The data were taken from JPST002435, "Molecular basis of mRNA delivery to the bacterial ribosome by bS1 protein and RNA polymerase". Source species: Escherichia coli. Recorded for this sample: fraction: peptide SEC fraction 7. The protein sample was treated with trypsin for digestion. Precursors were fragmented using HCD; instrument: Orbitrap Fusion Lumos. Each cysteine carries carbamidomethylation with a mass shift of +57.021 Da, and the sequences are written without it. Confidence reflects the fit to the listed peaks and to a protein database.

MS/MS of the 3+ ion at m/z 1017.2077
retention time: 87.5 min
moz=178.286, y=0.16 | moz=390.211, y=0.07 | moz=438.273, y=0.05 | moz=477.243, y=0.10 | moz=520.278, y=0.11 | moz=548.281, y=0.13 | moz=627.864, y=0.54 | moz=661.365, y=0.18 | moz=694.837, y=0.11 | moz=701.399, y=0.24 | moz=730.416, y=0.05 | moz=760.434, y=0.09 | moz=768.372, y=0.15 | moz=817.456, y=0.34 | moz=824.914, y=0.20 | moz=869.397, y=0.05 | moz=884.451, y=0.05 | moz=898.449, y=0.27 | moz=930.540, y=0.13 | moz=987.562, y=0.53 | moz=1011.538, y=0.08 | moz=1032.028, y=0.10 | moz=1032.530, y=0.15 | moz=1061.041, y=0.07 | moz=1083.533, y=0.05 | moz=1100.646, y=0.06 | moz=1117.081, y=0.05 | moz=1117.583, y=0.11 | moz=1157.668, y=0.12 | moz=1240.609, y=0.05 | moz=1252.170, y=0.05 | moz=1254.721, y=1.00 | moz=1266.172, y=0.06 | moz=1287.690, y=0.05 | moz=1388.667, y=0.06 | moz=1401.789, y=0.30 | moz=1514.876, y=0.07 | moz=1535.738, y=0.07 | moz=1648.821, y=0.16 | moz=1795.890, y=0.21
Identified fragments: y4 (390.211), y5 (477.243), y6 (548.281), y7 (661.365), y8 (760.434), y9 (817.456), y10 (930.540), y11 (987.562), y12 (1100.646), y13 (1157.668), y14 (1254.721), y14^2 (627.864), y15 (1401.789), y15^2 (701.399), y16 (1514.876), b4 (520.278), b6 (730.416), b12 (1388.667), b12^2 (694.837), b13 (1535.738), b13^2 (768.372), b14 (1648.821), b14^2 (824.914), b15 (1795.890), b15^2 (898.449), b18^2 (1032.028), b20^2 (1117.081), p-NH3^3 (1011.538), int. PGIGL (438.273), b18^2 iso1 (1032.530), b20^2 iso1 (1117.583)
Possible peptides:
- DKIYPIAQCNNAFIFPGIGLGVIASGASR - secure, 99%
Theoretical neutral mass: 3048.5855 Da
Precursor mass error: +5.2 ppm
Explained intensity: 91%
Cleavages seen: 16 of 28
Protein match: NAD-dependent malic enzyme (maeA, Q8XAS9)
Organism: Escherichia coli